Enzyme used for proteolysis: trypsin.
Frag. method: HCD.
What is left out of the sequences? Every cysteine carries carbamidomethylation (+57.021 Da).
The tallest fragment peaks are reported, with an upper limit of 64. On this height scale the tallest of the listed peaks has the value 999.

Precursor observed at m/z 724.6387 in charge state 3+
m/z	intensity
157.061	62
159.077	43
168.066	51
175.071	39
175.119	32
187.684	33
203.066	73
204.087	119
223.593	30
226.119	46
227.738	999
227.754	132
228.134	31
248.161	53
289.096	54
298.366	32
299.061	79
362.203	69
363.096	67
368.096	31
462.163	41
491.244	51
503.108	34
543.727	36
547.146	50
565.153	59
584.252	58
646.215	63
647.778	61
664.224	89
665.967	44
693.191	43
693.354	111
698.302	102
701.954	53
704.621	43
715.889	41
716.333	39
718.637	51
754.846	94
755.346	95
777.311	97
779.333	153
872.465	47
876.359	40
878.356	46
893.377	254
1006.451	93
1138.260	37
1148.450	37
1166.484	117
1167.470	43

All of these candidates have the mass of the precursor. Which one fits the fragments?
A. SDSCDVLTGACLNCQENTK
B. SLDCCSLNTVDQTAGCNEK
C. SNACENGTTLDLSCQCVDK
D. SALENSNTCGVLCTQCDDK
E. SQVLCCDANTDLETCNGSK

Option A, SDSCDVLTGACLNCQENTK.

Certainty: near certain, 98%
Annotation:
175.071,a2+
203.066,b2+
248.161,y2+
289.096,int GAC
362.203,y3+
363.096,int DSC
462.163,int SCDV
491.244,y4+
547.146,b5-H2O+
565.153,b5+
646.215,b6-H2O+
647.778,y11++
664.224,b6+
698.302,y12++
718.637,prec-H2O+++
754.846,y13++
755.346,y13++ isotope
777.311,b7+
779.333,y6+
876.359,y7-NH3+
878.356,b8+
893.377,y7+
1166.484,y9+